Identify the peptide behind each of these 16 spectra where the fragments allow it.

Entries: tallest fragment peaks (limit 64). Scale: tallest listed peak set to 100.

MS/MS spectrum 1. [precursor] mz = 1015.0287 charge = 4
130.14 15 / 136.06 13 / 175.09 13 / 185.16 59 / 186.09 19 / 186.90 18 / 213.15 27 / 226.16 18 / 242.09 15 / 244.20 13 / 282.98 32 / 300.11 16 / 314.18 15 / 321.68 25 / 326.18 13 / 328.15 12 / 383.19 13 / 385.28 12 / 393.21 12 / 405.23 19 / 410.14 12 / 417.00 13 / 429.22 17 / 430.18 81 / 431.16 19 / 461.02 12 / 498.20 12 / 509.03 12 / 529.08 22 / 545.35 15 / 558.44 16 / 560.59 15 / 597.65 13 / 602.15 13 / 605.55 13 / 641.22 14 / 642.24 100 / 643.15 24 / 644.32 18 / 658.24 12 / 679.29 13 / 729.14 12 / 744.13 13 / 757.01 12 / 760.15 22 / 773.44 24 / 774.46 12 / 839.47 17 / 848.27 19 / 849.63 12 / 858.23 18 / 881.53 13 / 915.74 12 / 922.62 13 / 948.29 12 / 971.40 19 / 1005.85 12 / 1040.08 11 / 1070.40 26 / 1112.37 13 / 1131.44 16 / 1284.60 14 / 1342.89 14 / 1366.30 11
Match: no confident match

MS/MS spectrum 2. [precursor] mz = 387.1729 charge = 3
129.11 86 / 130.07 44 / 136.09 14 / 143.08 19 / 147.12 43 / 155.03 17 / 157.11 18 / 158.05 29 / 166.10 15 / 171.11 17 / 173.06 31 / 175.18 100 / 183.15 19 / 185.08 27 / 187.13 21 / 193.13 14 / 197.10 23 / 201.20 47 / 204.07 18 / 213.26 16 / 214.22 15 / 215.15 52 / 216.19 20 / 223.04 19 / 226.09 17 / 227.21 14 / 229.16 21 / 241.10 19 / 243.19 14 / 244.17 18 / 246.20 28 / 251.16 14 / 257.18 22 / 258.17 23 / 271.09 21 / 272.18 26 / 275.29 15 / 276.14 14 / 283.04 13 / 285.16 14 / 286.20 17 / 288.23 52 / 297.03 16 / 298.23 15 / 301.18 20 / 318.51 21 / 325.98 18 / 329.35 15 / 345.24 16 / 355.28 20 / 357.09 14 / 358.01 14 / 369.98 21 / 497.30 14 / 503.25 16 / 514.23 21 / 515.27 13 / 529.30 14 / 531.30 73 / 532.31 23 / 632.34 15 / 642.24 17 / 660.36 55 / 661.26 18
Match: [+42.0106]-DKVDEY[+79.9663]IR
P(correct): 99%
Could also be: none
Mods: acetylation on the N-terminus and phosphorylation on Y6
Ions assigned:
* 175.18 = y1
* 288.23 = y2
* 531.30 = y3
* 660.36 = y4
* 158.05 = b1
* 286.20 = b2
* 193.13 = b3++
* 514.23 = y3-NH3
* 258.17 = a2
* 532.31 = y3 M+1
* 661.26 = y4 M+1

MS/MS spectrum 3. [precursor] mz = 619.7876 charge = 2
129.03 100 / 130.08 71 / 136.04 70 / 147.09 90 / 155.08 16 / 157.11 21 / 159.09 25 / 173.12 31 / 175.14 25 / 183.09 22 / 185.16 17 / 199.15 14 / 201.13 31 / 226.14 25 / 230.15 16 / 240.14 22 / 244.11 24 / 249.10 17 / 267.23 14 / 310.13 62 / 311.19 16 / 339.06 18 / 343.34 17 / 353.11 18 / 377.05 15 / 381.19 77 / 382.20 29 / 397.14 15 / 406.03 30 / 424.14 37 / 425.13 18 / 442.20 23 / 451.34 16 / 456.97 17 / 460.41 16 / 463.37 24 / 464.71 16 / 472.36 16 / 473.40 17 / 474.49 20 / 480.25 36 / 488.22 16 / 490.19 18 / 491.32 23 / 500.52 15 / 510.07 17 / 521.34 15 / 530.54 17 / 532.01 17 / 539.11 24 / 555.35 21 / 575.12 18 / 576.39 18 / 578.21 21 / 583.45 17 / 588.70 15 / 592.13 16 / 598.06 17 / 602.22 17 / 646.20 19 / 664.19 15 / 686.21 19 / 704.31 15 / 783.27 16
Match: KS[+79.9663]KQFDNYK as its M+1 isotope
P(correct): 98%
Could also be: none
Mods: phosphorylation on S2
Ions assigned:
* 147.09 = y1
* 310.13 = y2
* 539.11 = y4
* 686.21 = y5
* 555.35 = y8++
* 129.03 = y1-H2O
* 424.14 = y3 or b3
* 136.04 = imm Y

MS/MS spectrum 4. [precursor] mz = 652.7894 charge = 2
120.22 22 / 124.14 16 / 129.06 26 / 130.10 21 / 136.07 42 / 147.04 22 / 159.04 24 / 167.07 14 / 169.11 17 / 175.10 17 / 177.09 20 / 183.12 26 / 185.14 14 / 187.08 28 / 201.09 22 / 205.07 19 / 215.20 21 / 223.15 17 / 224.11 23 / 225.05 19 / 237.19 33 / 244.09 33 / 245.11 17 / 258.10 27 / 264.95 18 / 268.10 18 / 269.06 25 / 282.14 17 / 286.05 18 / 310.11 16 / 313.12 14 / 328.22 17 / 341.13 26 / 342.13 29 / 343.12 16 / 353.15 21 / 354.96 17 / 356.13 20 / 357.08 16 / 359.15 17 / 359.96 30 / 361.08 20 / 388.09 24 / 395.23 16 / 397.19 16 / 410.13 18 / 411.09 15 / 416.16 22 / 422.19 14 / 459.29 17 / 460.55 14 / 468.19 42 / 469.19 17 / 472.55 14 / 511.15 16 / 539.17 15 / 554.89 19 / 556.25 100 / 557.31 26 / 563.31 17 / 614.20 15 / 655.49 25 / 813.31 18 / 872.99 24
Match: T[+79.9663]CFSMVPALQK
P(correct): 65%
Could also be: TCFS[+79.9663]MVPALQK (confidence 35%)
Ions assigned for the leading candidate:
* 147.04 = y1
* 388.09 = y3
* 459.29 = y4
* 556.25 = y5
* 655.49 = y6
* 129.06 = y1-H2O
* 258.10 = y2-NH3
* 187.08 = b2-H3PO4
* 557.31 = y5 M+1

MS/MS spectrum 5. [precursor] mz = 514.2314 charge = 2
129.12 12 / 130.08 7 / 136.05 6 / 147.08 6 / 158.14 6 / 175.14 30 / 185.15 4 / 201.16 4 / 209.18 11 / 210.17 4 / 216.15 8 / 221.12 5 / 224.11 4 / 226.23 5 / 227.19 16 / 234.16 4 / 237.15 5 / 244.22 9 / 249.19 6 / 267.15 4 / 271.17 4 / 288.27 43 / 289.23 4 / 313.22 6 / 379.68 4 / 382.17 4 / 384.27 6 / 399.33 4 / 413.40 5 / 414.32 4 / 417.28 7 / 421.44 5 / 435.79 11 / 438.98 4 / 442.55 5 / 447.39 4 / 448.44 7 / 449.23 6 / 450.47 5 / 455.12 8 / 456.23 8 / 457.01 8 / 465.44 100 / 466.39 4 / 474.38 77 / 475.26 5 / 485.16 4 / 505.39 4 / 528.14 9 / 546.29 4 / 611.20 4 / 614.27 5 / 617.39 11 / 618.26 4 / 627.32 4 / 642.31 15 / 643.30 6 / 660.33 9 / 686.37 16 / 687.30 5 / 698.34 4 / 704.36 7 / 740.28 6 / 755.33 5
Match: SRS[+79.9663]AEELR
P(correct): 90%
Could also be: S[+79.9663]RSAEELR (confidence 5%)
Mods: phosphorylation on S3
Ions assigned for the leading candidate:
* 175.14 = y1
* 288.27 = y2
* 417.28 = y3
* 546.29 = y4
* 617.39 = y5
* 244.22 = b2
* 611.20 = b5
* 740.28 = b6
* 158.14 = y1-NH3
* 399.33 = y3-H2O
* 686.37 = y6-H3PO4
* 226.23 = b2-H2O
* 227.19 = b2-NH3
* 313.22 = b3-H3PO4
* 384.27 = b4-H3PO4
* 642.31 = b6-H3PO4
* 755.33 = b7-H3PO4
* 216.15 = a2
* 465.44 = p-H3PO4++
* 618.26 = y5 M+1
* 643.30 = b6-H3PO4 M+1
* 687.30 = y6-H3PO4 M+1

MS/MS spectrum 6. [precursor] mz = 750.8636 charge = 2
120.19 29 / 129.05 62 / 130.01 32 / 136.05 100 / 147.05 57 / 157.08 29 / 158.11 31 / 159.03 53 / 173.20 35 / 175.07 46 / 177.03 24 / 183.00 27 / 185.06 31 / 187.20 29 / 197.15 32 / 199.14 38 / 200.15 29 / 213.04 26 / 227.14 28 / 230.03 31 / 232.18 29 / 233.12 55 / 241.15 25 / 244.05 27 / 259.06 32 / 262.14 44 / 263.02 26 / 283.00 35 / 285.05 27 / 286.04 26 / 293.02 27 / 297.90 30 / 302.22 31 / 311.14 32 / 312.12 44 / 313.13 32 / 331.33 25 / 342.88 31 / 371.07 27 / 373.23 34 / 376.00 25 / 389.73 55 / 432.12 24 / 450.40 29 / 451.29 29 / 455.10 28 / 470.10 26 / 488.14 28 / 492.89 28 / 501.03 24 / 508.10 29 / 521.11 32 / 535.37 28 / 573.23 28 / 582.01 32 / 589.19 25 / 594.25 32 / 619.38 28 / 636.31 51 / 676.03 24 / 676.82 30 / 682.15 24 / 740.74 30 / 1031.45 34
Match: no confident match

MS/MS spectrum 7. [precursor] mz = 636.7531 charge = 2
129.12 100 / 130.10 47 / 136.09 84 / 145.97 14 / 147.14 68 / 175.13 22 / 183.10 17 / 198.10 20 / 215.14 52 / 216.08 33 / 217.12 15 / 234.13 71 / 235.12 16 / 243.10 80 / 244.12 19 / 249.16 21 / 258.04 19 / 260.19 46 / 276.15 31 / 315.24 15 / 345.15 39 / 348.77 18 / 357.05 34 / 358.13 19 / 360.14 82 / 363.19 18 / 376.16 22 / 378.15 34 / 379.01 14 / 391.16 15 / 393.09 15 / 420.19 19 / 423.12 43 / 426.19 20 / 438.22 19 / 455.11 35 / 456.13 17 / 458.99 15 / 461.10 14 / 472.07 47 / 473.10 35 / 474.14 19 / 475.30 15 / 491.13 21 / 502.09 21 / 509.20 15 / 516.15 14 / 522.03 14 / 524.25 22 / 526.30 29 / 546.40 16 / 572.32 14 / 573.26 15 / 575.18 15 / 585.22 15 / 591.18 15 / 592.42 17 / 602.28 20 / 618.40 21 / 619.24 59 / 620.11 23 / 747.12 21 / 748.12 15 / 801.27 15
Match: T[+79.9663]SKEKM[+15.9949]AS[+79.9663]SK
P(correct): 40%
Could also be: TS[+79.9663]KEKM[+15.9949]AS[+79.9663]SK (confidence 35%); T[+79.9663]S[+79.9663]KEKM[+15.9949]ASSK (confidence 10%); T[+79.9663]SKEKM[+15.9949]ASS[+79.9663]K (confidence 5%)
Ions assigned for the leading candidate:
* 147.14 = y1
* 234.13 = y2
* 472.07 = y4
* 619.24 = y5
* 546.40 = y9++
* 526.30 = b4
* 801.27 = b6
* 129.12 = y1-H2O
* 509.20 = b4-NH3
* 620.11 = y5 M+1

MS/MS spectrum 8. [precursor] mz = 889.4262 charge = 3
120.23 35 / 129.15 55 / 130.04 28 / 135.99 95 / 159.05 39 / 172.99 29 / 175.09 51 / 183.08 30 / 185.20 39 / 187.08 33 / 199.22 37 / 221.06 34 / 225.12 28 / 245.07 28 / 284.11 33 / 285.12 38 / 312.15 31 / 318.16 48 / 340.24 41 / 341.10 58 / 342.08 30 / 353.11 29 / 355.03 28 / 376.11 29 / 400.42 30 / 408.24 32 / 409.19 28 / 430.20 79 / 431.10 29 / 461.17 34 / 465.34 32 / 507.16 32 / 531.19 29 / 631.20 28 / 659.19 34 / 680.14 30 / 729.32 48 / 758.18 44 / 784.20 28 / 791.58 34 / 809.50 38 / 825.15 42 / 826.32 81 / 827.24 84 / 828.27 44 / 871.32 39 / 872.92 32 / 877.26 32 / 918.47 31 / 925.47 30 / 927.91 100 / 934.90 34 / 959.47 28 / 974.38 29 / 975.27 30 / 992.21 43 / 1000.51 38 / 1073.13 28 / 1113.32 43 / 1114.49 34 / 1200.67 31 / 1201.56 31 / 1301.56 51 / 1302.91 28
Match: no peptide assigned

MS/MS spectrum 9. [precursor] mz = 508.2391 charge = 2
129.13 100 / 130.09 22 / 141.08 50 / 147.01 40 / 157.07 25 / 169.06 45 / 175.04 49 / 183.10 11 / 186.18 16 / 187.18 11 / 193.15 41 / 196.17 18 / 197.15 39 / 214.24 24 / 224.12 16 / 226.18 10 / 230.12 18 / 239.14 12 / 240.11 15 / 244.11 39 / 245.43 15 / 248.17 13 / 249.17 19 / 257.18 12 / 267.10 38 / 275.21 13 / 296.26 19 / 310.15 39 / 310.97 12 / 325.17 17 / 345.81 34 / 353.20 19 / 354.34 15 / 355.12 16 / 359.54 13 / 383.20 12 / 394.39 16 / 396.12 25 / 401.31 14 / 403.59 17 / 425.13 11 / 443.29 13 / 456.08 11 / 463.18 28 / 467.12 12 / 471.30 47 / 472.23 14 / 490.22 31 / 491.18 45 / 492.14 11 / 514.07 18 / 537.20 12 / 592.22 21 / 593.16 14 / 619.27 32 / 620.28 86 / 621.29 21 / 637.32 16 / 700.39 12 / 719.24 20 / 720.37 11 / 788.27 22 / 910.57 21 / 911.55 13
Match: QS[+79.9663]VELCKK as its M+1 isotope
P(correct): 99%
Could also be: none
Mods: phosphorylation on S2
Ions assigned:
* 147.01 = y1
* 275.21 = y2
* 491.18 = y4
* 620.28 = y5
* 719.24 = y6
* 637.32 = b5
* 257.18 = y2-H2O
* 788.27 = y7-H3PO4
* 619.27 = b5-H2O
* 492.14 = y4 M+1
* 621.29 = y5 M+1
* 720.37 = y6 M+1

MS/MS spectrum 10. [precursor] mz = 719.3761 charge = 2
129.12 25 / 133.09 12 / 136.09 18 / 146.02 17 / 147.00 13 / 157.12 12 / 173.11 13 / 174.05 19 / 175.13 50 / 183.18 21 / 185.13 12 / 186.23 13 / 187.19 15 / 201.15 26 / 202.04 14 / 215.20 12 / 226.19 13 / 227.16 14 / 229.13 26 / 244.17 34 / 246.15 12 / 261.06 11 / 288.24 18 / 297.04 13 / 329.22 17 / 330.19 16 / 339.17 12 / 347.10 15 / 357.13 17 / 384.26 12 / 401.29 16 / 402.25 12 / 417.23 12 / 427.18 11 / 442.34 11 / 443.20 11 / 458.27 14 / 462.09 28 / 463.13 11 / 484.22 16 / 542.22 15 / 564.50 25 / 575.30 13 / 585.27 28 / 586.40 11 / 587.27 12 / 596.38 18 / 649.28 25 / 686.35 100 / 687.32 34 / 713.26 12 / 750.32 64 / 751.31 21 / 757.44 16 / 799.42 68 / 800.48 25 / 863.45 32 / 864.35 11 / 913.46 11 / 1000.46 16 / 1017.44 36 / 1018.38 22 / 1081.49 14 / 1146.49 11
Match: RLS[+79.9663]DSIVNLNVK
P(correct): 45%
Could also be: RLSDS[+79.9663]IVNLNVK (confidence 40%)
Ions assigned for the leading candidate:
* 246.15 = y2
* 587.27 = y5
* 686.35 = y6
* 799.42 = y7
* 229.13 = y2-NH3
* 339.17 = b3-H3PO4
* 129.12 = a1 or y1-H2O
* 687.32 = y6 M+1
* 800.48 = y7 M+1

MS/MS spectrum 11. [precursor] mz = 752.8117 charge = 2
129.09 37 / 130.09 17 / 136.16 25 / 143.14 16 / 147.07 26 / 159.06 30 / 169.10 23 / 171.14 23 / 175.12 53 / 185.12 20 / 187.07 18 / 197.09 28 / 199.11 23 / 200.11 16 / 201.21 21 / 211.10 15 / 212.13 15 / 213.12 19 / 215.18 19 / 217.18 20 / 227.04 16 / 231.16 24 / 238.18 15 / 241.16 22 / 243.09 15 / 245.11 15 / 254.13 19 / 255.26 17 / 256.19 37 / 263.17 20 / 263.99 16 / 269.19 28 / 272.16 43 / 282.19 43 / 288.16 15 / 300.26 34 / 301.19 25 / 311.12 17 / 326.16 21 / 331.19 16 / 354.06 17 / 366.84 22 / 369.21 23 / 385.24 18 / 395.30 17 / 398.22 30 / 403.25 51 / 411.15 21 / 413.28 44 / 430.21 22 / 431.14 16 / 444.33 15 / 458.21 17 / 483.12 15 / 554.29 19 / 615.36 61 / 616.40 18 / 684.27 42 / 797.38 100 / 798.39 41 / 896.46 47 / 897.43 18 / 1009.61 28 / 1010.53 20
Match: ST[+79.9663]ELVLS[+79.9663]PDMPR
P(correct): 55%
Could also be: S[+79.9663]TELVLS[+79.9663]PDMPR (confidence 45%)
Ions assigned for the leading candidate:
* 175.12 = y1
* 272.16 = y2
* 403.25 = y3
* 615.36 = y5
* 554.29 = y9++
* 269.19 = b2
* 398.22 = b3
* 254.13 = y2-H2O
* 385.24 = y3-H2O
* 684.27 = y6-H3PO4
* 797.38 = y7-H3PO4
* 896.46 = y8-H3PO4
* 1009.61 = y9-H3PO4
* 171.14 = b2-H3PO4
* 300.26 = b3-H3PO4
* 413.28 = b4-H3PO4
* 241.16 = a2
* 616.40 = y5 M+1
* 798.39 = y7-H3PO4 M+1
* 897.43 = y8-H3PO4 M+1
* 1010.53 = y9-H3PO4 M+1

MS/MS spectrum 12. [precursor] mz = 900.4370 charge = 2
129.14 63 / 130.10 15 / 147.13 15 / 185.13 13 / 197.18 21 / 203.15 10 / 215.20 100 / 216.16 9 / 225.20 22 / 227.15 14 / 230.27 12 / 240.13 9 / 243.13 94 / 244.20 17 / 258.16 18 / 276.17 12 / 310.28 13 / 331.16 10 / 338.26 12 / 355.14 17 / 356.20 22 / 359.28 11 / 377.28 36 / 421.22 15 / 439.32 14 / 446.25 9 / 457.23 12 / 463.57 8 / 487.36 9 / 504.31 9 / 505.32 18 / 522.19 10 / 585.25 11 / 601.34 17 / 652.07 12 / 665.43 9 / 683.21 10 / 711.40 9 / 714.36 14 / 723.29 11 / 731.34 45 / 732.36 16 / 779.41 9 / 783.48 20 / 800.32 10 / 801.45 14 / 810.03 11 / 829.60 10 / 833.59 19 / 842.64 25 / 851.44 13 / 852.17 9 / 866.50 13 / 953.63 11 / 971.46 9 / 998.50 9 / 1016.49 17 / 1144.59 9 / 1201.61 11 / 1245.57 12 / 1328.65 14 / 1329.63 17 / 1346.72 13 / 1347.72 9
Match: ELITTKDTS[+79.9663]PEKTEK
P(correct): 90%
Could also be: ELITTKDT[+79.9663]SPEKTEK (confidence 5%)
Mods: phosphorylation on S9
Ions assigned for the leading candidate:
* 147.13 = y1
* 276.17 = y2
* 377.28 = y3
* 505.32 = y4
* 731.34 = y6
* 779.41 = y13++
* 243.13 = b2
* 356.20 = b3
* 457.23 = b4
* 801.45 = b7
* 129.14 = y1-H2O
* 258.16 = y2-H2O
* 800.32 = y7-H3PO4
* 1016.49 = y9-H3PO4
* 1144.59 = y10-H3PO4
* 1245.57 = y11-H3PO4
* 1346.72 = y12-H3PO4
* 225.20 = b2-H2O
* 338.26 = b3-H2O
* 439.32 = b4-H2O
* 783.48 = b7-H2O
* 971.46 = b9-H3PO4
* 215.20 = a2
* 851.44 = p-H3PO4++
* 732.36 = y6 M+1
* 1347.72 = y12-H3PO4 M+1

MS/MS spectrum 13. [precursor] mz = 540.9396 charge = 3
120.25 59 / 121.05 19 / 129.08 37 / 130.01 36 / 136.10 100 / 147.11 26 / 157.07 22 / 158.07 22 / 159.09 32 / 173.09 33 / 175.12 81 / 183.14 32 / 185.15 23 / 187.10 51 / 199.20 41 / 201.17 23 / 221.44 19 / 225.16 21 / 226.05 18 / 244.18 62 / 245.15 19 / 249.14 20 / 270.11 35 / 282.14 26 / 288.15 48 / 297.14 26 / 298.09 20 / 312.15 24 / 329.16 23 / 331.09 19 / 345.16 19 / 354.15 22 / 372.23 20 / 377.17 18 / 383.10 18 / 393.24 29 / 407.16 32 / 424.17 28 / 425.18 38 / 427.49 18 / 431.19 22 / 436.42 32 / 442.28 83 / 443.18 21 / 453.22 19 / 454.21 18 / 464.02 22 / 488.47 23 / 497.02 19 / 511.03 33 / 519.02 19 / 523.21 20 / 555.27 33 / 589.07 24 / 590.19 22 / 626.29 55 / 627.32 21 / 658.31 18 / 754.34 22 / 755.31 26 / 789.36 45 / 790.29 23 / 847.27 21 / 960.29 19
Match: unknown

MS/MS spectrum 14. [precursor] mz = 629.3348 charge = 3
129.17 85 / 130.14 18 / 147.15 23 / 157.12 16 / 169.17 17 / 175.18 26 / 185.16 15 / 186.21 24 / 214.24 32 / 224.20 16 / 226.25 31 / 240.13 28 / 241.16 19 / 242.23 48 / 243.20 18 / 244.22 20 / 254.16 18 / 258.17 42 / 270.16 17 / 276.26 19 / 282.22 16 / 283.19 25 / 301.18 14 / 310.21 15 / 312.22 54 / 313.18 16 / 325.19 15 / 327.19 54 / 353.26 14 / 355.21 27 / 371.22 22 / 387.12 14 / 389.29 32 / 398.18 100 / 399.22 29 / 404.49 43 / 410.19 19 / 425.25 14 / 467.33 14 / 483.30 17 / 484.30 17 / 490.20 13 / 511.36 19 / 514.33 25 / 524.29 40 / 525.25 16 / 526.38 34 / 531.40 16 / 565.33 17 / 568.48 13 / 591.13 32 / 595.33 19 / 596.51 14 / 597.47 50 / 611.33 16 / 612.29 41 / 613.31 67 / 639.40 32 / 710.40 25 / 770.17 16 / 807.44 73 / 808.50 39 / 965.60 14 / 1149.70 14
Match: RTS[+79.9663]PSKPSSAPALKPGPK
P(correct): 60%
Could also be: RT[+79.9663]SPSKPSSAPALKPGPK (confidence 35%)
Ions assigned for the leading candidate:
* 147.15 = y1
* 244.22 = y2
* 301.18 = y3
* 398.18 = y4
* 526.38 = y5
* 639.40 = y6
* 710.40 = y7
* 807.44 = y8
* 404.49 = y8++
* 965.60 = y10
* 483.30 = y10++
* 1149.70 = y12
* 258.17 = b2
* 425.25 = b3
* 283.19 = y3-H2O
* 240.13 = b2-H2O
* 327.19 = b3-H3PO4
* 531.40 = b10-H2O++
* 129.17 = a1 or y1-H2O
* 399.22 = y4 M+1
* 808.50 = y8 M+1

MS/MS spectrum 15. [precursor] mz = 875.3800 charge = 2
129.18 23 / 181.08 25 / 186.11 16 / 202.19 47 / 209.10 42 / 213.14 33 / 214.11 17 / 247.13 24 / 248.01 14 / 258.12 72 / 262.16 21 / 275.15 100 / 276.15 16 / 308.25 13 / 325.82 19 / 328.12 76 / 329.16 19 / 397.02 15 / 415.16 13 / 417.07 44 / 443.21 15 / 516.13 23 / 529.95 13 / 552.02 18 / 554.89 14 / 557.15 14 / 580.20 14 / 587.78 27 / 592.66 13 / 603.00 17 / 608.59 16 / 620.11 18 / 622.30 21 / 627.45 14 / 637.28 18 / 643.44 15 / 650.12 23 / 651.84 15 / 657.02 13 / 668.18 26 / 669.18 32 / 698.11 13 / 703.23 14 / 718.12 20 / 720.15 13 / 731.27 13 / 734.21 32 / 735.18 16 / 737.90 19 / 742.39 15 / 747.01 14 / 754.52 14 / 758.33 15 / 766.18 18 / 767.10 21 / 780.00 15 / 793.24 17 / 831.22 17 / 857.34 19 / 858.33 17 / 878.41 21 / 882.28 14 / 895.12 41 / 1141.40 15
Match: no confident match

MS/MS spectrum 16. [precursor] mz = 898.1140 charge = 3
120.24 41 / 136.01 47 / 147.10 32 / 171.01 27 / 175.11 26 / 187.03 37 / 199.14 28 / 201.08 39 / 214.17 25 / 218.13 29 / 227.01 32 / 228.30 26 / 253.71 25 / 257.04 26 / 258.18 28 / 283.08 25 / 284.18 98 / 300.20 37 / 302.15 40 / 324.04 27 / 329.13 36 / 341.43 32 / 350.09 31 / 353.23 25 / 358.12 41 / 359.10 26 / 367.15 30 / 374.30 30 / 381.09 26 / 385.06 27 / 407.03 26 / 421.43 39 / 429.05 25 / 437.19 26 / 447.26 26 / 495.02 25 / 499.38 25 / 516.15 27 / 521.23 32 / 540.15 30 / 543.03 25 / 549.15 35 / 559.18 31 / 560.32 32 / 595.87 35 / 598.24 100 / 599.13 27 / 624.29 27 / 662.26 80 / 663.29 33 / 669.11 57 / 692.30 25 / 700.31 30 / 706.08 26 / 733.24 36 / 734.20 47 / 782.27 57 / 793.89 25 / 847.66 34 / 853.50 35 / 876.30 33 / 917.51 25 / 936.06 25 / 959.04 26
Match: none found

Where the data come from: The specimen is from Mus musculus. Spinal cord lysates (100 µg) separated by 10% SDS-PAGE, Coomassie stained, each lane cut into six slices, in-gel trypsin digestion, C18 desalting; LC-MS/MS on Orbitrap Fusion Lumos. MS/MS acquired on Orbitrap Fusion Lumos. Low-resolution MS/MS; allow 0.5 m/z on fragment masses.